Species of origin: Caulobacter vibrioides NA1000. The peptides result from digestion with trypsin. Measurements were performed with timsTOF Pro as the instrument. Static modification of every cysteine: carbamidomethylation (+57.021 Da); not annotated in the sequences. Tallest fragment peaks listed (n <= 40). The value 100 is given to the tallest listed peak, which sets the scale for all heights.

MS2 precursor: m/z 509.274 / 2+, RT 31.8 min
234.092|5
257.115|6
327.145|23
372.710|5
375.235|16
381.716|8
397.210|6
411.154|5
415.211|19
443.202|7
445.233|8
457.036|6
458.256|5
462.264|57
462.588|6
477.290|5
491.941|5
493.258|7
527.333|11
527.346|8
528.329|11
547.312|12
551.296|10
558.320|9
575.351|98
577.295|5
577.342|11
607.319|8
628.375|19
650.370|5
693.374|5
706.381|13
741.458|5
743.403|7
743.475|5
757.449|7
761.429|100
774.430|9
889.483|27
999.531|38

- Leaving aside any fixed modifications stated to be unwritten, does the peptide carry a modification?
  No, none.

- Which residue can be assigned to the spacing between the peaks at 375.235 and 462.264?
  The gap amounts to 87.029; the matching residue is serine (S) at residue mass 87.032.

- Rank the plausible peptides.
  {"GAGAWLSTVR": "99%"}

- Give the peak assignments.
  y6 at 761.429, y5 at 575.351, y4 at 462.264, y8 at 889.483, a5 at 415.211, y3 at 375.235, y5-NH3 at 558.320, y4-NH3 at 445.233, b5 at 443.202, y6-NH3^2+ at 372.710

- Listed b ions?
  b5.